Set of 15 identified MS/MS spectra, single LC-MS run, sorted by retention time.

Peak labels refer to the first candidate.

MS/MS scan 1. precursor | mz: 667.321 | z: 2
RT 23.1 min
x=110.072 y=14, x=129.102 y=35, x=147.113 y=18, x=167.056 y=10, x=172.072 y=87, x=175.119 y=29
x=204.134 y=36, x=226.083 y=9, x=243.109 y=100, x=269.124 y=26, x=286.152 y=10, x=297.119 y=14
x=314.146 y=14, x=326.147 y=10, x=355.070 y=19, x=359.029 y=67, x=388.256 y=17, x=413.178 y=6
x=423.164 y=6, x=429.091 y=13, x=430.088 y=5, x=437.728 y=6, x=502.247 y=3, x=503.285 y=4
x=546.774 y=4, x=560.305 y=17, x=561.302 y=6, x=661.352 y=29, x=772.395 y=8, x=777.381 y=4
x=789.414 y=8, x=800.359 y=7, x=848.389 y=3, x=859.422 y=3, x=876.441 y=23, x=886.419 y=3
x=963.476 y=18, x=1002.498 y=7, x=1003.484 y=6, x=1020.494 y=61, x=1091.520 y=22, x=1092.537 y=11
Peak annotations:
y1 +K 147.113
y2 +G 204.134
y4 +AL 388.256
y5 +D 503.285
y6 +G 560.305
y7 +T 661.352
y8 +Q 789.414
y9 +S 876.441
y10 +S 963.476
y11 +G 1020.494
b2 +GN 172.072
b3 +A 243.109
b4 +A 314.146
y1-H2O 129.102
y9-NH3 859.422
b3-NH3 226.083
b4-NH3 297.119
a4 286.152
Proposed sequence: GNAAGSSQTGDALGK (confident, 99%)
Cleavages seen: 12 of 14
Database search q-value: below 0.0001

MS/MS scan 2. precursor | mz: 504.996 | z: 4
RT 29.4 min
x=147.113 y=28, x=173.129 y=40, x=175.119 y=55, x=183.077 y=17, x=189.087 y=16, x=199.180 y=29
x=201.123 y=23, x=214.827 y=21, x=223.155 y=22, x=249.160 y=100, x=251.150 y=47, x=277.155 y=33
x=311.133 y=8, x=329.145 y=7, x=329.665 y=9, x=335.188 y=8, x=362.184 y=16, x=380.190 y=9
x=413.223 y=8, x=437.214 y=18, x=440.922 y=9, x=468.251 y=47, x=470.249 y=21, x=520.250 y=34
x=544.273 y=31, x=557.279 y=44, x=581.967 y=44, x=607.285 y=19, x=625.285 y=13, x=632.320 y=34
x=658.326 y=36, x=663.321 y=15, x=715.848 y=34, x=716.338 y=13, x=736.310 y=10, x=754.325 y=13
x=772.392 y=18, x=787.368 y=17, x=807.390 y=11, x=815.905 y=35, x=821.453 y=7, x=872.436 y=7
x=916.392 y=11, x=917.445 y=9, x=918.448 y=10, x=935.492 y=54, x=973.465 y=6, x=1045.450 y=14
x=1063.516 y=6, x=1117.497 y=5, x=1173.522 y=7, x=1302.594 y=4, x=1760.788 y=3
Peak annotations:
y1 +K 147.113
y3 +TS 335.188
y8 935.492
y8²⁺ 468.251
y11²⁺ +EAQ 632.320
b2 +HL 251.150
b3 +E 380.190
b4 +G 437.214
b6 +TS 625.285
b3-H2O 362.184
b5-H2O 520.250
b6-H2O 607.285
a2 223.155
internal EAQ-H2O 311.133
internal EAQ 329.145
Proposed sequence: HLEGTSEEAQPAREFTSK (fairly confident, 90%)
Cleavages seen: 8 of 17
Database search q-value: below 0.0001
Probable second peptide in the scan: YLLSLKEKEEETSGHTR, charge 4, m/z 505.76; its peaks: y1 175.119, b2 277.155, y3 413.223, y4 470.249, y5 557.279, y6 658.326, y7 787.368, y9 1045.450, y11 1302.594

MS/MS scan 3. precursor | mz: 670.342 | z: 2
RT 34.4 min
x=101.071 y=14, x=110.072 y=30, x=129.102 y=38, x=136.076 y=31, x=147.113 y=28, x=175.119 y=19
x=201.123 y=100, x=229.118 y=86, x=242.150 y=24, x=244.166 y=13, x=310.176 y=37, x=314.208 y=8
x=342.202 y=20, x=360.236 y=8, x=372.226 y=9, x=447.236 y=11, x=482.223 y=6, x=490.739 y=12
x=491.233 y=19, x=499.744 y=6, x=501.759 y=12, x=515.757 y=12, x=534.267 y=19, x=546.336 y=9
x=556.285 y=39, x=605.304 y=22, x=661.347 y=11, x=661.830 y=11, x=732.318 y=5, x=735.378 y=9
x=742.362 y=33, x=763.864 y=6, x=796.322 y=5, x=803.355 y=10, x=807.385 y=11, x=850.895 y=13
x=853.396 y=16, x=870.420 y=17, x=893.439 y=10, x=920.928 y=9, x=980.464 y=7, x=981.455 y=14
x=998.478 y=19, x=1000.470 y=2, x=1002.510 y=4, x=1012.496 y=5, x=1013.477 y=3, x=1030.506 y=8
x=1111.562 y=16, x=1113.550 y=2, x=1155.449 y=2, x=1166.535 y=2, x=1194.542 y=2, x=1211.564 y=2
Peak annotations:
y1 +K 147.113
y3 +WN 447.236
y7 870.420
y8 +Q 998.478
y8²⁺ 499.744
y9 +L 1111.562
y9²⁺ 556.285
b2 +DL 229.118
b3 +L 342.202
b8 893.439
y1-H2O 129.102
y7-NH3 853.396
y8-H2O 980.464
y8-NH3 981.455
y8-H2O²⁺ 490.739
y8-NH3²⁺ 491.233
a2 201.123
a3 314.208
precursor-NH3²⁺ 661.830
internal LQ 242.150
immonium Q 101.071
immonium H 110.072
Proposed sequence: DLLQHTANWNK (confident, 99%)
Cleavages seen: 5 of 10
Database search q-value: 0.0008

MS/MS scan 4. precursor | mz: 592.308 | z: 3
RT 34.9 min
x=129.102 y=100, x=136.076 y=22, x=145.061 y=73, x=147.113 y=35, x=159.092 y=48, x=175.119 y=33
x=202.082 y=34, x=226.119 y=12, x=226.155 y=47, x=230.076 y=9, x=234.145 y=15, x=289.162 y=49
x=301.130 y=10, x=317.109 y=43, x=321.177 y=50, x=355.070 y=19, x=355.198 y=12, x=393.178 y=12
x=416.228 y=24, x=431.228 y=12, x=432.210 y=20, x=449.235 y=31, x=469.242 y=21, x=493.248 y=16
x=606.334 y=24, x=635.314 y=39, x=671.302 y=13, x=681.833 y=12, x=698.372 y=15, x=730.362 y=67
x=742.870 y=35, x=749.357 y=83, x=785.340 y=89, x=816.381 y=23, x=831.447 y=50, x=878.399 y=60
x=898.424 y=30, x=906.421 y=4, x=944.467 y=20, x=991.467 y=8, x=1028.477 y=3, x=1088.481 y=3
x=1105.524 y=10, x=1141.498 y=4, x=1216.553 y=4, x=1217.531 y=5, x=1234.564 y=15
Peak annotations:
y1 +R 175.119
y2 +N 289.162
y4 +GF 493.248
y5 +L 606.334
y7 +PQ 831.447
y7²⁺ 416.228
b7 816.381
b8 +K 944.467
immonium W 159.092
Proposed sequence: SSNGRQWKPQLGFNR (fairly confident, 90%)
Cleavages seen: 6 of 14
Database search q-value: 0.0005
Probable second peptide in the scan: SGGDPKENIENWQSSK, charge 3, m/z 592.61; its peaks: b2 145.061, y1 147.113, b3 202.082, y2 234.145, b4 317.109, y3 321.177, y4 449.235, y5 635.314, b7 671.302, y6 749.357, b8 785.340, y7 878.399, b9 898.424, y9 1105.524, y10 1234.564

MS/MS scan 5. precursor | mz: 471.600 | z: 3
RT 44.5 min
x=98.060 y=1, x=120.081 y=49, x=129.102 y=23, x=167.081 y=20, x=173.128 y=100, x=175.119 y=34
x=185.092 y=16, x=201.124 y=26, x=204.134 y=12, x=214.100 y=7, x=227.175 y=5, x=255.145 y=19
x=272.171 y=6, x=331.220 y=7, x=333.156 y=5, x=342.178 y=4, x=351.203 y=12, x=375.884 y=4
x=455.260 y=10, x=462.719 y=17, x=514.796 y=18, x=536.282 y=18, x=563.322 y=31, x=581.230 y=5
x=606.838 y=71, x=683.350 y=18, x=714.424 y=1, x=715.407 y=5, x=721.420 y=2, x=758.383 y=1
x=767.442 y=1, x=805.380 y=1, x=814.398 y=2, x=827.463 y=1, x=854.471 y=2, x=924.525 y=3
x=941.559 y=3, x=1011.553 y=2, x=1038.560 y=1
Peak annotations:
y1 +R 175.119
y2 +R 331.220
y8 941.559
y9²⁺ +S 514.796
y10²⁺ +P 563.322
y10³⁺ 375.884
y11²⁺ +S 606.838
b2 +SI 201.124
y8-NH3 924.525
y9-NH3 1011.553
a2 173.128
internal SP-H2O 167.081
internal SP 185.092
internal IL 227.175
Proposed sequence: SISPSPSAILERR (confident, 99%)
Cleavages seen: 6 of 12
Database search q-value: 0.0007

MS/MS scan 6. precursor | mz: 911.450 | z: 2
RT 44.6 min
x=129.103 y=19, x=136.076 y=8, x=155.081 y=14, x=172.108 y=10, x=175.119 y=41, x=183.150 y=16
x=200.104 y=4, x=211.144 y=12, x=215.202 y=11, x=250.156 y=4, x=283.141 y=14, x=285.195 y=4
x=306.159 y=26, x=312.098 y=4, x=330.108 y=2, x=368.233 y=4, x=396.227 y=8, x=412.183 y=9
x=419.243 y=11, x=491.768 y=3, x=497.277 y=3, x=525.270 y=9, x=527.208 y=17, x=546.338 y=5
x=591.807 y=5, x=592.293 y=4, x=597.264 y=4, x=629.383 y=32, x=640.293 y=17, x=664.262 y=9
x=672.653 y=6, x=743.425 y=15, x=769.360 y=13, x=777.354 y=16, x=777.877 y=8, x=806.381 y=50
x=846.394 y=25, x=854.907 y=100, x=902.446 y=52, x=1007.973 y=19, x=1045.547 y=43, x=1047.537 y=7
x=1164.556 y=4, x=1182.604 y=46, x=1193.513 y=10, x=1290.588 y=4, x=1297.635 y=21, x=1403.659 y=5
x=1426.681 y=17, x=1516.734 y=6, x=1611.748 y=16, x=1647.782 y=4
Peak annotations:
y1 +R 175.119
y2 +M 306.159
y3 +I 419.243
y5 +PL 629.383
y6 +N 743.425
y9 +SSQ 1045.547
y10 +H 1182.604
y10²⁺ 591.807
y11 +D 1297.635
y12 +E 1426.681
y13²⁺ +Q 777.877
y14 +G 1611.748
y14²⁺ 806.381
y15²⁺ +P 854.907
b2 +LP 211.144
b4 +GQ 396.227
b5 +E 525.270
b6 +D 640.293
b7 +H 777.354
b11 1193.513
b11²⁺ 597.264
b12 +P 1290.588
b13 +L 1403.659
b14 +I 1516.734
b15 +M 1647.782
y13-NH3²⁺ 769.360
y15-NH3²⁺ 846.394
b3-H2O 250.156
a2 183.150
a4 368.233
a5 497.277
precursor-H2O²⁺ 902.446
internal PG 155.081
internal PGQ 283.141
internal PGQE 412.183
internal PGQED 527.208
Proposed sequence: LPGQEDHSSQNPLIMR (confident, 99%)
Cleavages seen: 13 of 15
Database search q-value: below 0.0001

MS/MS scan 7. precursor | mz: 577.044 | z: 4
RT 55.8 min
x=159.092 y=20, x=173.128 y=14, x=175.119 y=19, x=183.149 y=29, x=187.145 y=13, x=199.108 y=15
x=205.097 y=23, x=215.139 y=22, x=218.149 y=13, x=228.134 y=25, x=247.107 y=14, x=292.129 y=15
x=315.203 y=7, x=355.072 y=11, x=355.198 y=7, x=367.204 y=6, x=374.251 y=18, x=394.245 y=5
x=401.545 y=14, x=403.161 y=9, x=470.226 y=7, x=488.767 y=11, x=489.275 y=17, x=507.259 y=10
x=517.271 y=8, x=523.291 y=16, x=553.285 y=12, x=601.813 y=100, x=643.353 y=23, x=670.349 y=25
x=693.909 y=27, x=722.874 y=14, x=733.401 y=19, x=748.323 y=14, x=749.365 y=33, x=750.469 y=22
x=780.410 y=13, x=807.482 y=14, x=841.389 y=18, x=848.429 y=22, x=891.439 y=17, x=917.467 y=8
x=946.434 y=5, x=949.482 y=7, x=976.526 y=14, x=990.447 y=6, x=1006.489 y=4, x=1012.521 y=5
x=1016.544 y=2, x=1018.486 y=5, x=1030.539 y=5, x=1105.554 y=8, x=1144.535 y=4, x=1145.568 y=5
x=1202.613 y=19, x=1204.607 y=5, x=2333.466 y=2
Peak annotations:
y1 +R 175.119
y3 +KA 374.251
y4 +D 489.275
y6 +LM 733.401
y6²⁺ 367.204
y7 +D 848.429
y8 +K 976.526
y8²⁺ 488.767
y9 +E 1105.554
y9²⁺ 553.285
y10 +P 1202.613
y10²⁺ 601.813
y10³⁺ 401.545
y12²⁺ +EI 722.874
b2 +FG 205.097
b7 748.323
b9 +IE 990.447
internal PEK 355.198
internal PEKD 470.226
Proposed sequence: FGAQQDTIEIPEKDLMDKAR (confident, 99%)
Cleavages seen: 12 of 19
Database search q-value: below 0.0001

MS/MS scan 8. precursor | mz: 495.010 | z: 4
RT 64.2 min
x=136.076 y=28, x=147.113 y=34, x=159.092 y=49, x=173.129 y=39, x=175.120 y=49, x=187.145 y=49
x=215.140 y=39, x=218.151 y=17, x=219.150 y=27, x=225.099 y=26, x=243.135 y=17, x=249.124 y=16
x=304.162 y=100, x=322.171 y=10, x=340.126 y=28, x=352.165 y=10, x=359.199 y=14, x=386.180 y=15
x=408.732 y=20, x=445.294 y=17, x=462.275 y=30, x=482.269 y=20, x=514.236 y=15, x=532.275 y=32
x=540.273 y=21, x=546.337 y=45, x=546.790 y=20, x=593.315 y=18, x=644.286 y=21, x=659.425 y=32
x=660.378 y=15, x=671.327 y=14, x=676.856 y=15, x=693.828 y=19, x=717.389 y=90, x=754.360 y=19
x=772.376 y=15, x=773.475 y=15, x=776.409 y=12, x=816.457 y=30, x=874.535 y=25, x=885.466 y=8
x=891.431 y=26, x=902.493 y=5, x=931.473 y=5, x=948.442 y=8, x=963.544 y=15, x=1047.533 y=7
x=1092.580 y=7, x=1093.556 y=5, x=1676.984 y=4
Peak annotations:
y1 +R 175.120
y2 +E 304.162
y4 +LD 532.275
y5 +K 660.378
y6 +G 717.389
y6²⁺ 359.199
y7 +V 816.457
y7²⁺ 408.732
y8 +F 963.544
y8²⁺ 482.269
y9 +E 1092.580
y9²⁺ 546.790
b3 +NDR 386.180
b5 +VW 671.327
b6 +T 772.376
b7 +L 885.466
y5-NH3²⁺ 322.171
b6-H2O 754.360
internal TL-CO 187.145
internal TL 215.140
internal LE 243.135
immonium W 159.092
Proposed sequence: NDRVWTLEFVGKLDER (confident, 99%)
Cleavages seen: 11 of 15
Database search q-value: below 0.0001

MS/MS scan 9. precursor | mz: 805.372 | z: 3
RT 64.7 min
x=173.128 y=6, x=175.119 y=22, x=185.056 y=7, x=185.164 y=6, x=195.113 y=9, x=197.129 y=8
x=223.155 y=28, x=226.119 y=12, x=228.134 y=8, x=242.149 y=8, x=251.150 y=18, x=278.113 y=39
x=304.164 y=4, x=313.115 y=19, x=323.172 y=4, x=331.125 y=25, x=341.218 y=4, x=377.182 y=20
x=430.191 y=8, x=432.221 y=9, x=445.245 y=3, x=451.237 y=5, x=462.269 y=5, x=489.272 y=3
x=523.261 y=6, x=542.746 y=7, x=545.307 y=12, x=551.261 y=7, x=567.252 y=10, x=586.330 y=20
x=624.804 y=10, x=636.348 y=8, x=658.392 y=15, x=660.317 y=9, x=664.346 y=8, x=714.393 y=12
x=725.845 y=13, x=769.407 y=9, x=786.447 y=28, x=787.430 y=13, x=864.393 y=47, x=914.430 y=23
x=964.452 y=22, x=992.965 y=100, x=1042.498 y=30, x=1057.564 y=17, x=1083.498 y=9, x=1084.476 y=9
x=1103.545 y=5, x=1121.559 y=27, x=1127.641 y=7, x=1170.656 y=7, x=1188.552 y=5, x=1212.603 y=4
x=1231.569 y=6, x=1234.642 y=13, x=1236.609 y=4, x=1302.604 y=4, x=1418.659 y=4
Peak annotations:
y1 +R 175.119
y5 567.252
y11²⁺ 624.804
y12²⁺ +A 660.317
y13²⁺ +M 725.845
y15²⁺ +NY 864.393
y18²⁺ +GTV 992.965
y19²⁺ +V 1042.498
b3 +DSQ 331.125
b4 +V 430.191
b9 964.452
y11-NH3 1231.569
y12-NH3 1302.604
b2-H2O 185.056
b3-H2O 313.115
internal QV 228.134
internal NY 278.113
internal VNY 377.182
Proposed sequence: DSQVGTVNYMAPEAIRDMSSSR (fairly confident, 90%)
Cleavages seen: 8 of 21
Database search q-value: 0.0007

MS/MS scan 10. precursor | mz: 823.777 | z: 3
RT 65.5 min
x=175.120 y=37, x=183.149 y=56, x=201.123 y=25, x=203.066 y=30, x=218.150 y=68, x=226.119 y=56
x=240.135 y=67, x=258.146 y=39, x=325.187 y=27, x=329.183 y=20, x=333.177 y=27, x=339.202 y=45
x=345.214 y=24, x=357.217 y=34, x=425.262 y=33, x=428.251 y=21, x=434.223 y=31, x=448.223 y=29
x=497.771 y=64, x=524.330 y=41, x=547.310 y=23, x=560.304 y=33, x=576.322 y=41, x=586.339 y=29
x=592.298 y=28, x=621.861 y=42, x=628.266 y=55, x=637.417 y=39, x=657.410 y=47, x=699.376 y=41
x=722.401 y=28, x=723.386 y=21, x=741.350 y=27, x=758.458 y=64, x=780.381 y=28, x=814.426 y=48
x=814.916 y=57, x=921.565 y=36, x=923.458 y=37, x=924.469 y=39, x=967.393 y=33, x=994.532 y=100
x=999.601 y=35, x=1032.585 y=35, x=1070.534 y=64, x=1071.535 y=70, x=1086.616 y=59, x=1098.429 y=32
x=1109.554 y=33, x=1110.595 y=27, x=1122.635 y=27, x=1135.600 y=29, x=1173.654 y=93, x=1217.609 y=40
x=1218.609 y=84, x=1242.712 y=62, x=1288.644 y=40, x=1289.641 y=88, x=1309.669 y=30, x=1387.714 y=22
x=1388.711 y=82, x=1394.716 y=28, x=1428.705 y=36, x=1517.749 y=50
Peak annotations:
y1 +R 175.120
y7 657.410
y8 +T 758.458
y11 +GAL 999.601
y12 +S 1086.616
y13 +S 1173.654
b6 699.376
b10²⁺ 592.298
Proposed sequence: LRGKEDPWNSISSGALTGAVLAAR (fairly confident, 90%)
Cleavages seen: 8 of 23
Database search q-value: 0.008

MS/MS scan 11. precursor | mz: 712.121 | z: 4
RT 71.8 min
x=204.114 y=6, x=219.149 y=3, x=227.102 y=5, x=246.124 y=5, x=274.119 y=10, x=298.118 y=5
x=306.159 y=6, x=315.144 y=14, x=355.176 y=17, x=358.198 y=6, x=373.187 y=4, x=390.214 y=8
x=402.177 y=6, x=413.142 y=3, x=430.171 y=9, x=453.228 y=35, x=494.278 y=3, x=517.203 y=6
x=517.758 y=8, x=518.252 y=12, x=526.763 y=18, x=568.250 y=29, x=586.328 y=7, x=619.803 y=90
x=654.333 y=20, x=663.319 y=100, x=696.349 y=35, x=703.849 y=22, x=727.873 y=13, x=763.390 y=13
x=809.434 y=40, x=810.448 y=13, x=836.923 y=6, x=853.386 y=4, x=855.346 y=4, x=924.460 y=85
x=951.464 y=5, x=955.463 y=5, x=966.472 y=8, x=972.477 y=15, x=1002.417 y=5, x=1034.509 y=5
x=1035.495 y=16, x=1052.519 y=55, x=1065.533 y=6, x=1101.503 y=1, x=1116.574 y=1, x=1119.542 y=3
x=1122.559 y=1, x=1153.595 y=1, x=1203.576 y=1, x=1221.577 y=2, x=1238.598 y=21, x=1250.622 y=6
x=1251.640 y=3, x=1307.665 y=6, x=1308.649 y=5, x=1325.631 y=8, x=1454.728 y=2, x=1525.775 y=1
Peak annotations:
y6 810.448
y9 +EVD 1153.595
y11 +GP 1307.665
y11²⁺ 654.333
y12 +F 1454.728
y12²⁺ 727.873
y13 +A 1525.775
y13²⁺ 763.390
y14²⁺ +F 836.923
b6 586.328
y18-NH3²⁺ 1065.533
Proposed sequence: IANTSVIFVNNFAFGPEVDHQLKER (fairly confident, 90%)
Cleavages seen: 7 of 24
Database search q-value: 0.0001
Probable second peptide in the scan: VSWQDLKDFMR, charge 2, m/z 712.85; its peaks: y2 306.159, b3 373.187, y3 453.228, y4 568.250, y5 696.349, y6 809.434, y7 924.460, b8 972.477, y8 1052.519, b9 1119.542, y9 1238.598, y10 1325.631

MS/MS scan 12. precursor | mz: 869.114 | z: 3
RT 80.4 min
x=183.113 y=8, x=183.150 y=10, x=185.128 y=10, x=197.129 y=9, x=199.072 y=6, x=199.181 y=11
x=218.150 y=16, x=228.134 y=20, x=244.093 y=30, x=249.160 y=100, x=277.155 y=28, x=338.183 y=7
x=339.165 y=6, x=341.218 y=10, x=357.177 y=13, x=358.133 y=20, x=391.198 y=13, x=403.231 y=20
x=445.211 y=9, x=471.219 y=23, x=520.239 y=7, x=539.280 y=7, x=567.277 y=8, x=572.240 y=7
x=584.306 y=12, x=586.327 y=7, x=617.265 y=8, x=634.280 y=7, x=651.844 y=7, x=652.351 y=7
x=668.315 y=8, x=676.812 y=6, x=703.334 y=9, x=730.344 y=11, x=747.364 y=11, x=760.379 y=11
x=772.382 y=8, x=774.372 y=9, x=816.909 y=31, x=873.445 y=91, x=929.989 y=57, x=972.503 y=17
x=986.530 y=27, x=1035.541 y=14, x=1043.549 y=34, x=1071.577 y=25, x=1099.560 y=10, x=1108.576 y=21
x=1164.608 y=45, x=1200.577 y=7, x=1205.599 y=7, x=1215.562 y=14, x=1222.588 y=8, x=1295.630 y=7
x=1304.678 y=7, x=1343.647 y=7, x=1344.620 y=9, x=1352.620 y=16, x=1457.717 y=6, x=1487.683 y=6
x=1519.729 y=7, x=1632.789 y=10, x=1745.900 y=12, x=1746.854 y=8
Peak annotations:
y2 +AK 218.150
y4 +NA 403.231
y12²⁺ 651.844
y15 +NTD 1632.789
y15²⁺ 816.909
y16 +I 1745.900
y16²⁺ 873.445
y17²⁺ +I 929.989
y18²⁺ +L 986.530
y19²⁺ +N 1043.549
b2 +YI 277.155
b3 +N 391.198
b4 +E 520.239
b5 +N 634.280
b6 +L 747.364
y20-NH3²⁺ 1099.560
b5-NH3 617.265
b6-NH3 730.344
a2 249.160
internal IN 228.134
internal NE 244.093
internal INE-H2O 339.165
internal NLI 341.218
internal INE 357.177
internal NEN 358.133
internal DCLI 445.211
internal INEN 471.219
y12²⁺+i 652.351
Proposed sequence: YINENLIINTDELGRDCLINAAK (fairly confident, 90%)
Cleavages seen: 10 of 22
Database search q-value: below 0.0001

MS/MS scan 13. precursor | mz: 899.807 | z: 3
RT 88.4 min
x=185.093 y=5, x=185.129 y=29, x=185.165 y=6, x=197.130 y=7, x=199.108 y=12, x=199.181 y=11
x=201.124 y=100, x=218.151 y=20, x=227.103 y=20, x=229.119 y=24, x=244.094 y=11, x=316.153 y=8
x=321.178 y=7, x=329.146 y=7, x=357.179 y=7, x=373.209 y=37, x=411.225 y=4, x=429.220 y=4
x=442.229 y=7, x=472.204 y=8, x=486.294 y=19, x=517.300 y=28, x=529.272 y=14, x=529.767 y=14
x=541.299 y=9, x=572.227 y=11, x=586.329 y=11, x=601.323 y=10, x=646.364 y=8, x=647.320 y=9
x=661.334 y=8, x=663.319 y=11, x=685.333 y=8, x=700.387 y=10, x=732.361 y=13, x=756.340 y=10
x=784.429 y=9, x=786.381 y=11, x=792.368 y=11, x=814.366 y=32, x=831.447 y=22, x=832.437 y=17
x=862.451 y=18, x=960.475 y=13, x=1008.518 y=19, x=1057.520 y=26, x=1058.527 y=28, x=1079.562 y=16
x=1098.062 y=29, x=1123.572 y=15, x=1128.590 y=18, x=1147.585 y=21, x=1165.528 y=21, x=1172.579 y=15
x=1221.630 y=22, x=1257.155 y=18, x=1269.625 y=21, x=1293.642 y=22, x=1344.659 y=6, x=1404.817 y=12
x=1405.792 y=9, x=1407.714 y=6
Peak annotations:
y2 +AK 218.151
y6 663.319
y7 +E 792.368
y10 +EMI 1165.528
y11 +K 1293.642
y11²⁺ 647.320
y20²⁺ 1128.590
y22²⁺ +GE 1221.630
y23²⁺ +A 1257.155
b2 +IA 185.129
b5 +AGE 442.229
b6 +V 541.299
b13²⁺ 646.364
b14 +I 1404.817
y2-NH3 201.124
y3-NH3 316.153
internal AAGE 329.146
internal IEN 357.179
Proposed sequence: IAAGEVIQRPANAIKEMIENCLDAK (fairly confident, 90%)
Cleavages seen: 10 of 24
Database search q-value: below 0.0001

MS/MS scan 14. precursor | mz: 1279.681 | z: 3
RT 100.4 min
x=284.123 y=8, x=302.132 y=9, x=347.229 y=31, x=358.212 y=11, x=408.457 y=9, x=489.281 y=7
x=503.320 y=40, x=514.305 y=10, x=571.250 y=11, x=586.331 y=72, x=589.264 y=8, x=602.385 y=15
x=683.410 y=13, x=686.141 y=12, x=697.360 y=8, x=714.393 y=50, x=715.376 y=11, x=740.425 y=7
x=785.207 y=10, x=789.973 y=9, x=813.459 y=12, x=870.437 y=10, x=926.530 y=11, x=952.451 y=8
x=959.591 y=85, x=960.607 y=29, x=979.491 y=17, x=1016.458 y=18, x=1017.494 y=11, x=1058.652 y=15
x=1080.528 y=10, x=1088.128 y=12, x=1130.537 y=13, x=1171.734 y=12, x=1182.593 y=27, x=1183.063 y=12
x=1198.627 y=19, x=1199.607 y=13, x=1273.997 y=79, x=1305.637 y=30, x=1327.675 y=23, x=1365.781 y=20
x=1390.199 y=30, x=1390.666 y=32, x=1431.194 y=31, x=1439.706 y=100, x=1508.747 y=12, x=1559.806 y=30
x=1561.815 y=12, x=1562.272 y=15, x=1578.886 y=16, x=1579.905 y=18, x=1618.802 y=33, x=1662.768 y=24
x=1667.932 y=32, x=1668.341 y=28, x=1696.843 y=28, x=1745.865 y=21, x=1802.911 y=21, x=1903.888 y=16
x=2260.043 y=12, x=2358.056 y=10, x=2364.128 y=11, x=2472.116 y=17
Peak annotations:
y3 +LSK 347.229
y5 +GV 503.320
y6 +V 602.385
y9 +PFL 959.591
y10 +V 1058.652
y11 +L 1171.734
y13²⁺ +HG 683.410
y14²⁺ +N 740.425
y15²⁺ +V 789.973
y20²⁺ 1088.128
b3 +EAT 302.132
b5 +WT 589.264
b15 1662.768
b17 +QI 1903.888
b17²⁺ 952.451
b19²⁺ +QQ 1080.528
b25²⁺ 1390.199
b26²⁺ +V 1439.706
b32²⁺ 1745.865
b3-H2O 284.123
b5-H2O 571.250
b9-H2O 1016.458
b26-NH3²⁺ 1431.194
precursor-NH3³⁺ 1273.997
internal PFL 358.212
internal PFLVG 514.305
Proposed sequence: EATWTMSNITAGRQDQIQQVVNHGLVPFLVGVLSK (fairly confident, 90%)
Cleavages seen: 14 of 34
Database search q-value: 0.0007

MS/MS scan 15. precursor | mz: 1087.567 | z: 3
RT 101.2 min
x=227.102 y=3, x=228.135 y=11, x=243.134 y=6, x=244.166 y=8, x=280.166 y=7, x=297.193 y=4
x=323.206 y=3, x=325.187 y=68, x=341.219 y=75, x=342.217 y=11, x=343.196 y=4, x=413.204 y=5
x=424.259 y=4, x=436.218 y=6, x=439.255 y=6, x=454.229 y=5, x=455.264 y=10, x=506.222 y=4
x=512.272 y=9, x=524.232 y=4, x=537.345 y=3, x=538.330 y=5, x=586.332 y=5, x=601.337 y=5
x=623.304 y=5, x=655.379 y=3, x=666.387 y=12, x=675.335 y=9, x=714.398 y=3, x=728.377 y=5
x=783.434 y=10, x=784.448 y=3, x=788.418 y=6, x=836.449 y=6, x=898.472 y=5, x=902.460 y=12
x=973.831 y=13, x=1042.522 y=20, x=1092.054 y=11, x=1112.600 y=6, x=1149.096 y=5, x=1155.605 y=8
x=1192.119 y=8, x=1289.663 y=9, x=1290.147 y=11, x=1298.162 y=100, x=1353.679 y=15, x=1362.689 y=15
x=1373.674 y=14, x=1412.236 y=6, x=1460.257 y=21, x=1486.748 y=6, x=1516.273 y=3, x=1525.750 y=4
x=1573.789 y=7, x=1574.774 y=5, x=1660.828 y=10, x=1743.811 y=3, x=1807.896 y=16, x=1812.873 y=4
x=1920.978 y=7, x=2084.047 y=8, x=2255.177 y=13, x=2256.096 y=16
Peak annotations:
y2 +PK 244.166
y3 +P 341.219
y4 +N 455.264
y4²⁺ 228.135
y6 +SL 655.379
y7 +Q 783.434
y8 +D 898.472
y10 +KE 1155.605
y12 +SM 1373.674
y13 +L 1486.748
y14 +S 1573.789
y15 +S 1660.828
y16 +F 1807.896
y17 +I 1920.978
y18 +Y 2084.047
y18²⁺ 1042.522
y19²⁺ +V 1092.054
y21²⁺ +SL 1192.119
y23²⁺ +PD 1298.162
y26²⁺ +PVQ 1460.257
y26³⁺ 973.831
b4 439.255
b5 +V 538.330
b6 +Q 666.387
y3-H2O 323.206
y23-NH3²⁺ 1289.663
y24-NH3²⁺ 1353.679
y27-NH3²⁺ 1516.273
internal EP 227.102
internal LE 243.134
internal PVQ 325.187
internal PDSL 413.204
internal EPVQ 454.229
internal PDSLV 512.272
internal PDSLVY 675.335
Proposed sequence: VLEPVQPDSLVYIFSSLSMKEDQSLNPPK (confident, 99%)
Cleavages seen: 20 of 28
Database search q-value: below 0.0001

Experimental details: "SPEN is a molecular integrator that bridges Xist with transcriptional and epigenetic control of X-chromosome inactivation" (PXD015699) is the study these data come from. The sample was taken from Mus musculus. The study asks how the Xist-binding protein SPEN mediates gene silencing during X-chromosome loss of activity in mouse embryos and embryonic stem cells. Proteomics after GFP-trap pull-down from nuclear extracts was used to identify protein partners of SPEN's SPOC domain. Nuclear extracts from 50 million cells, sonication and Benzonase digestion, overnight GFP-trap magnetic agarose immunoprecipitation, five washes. Recorded for this sample: material: nuclear extract; extract: GFP-trap immunoprecipitate. The peptides result from digestion with trypsin. Acquisition details: instrument Q Exactive HF-X, fragmentation HCD.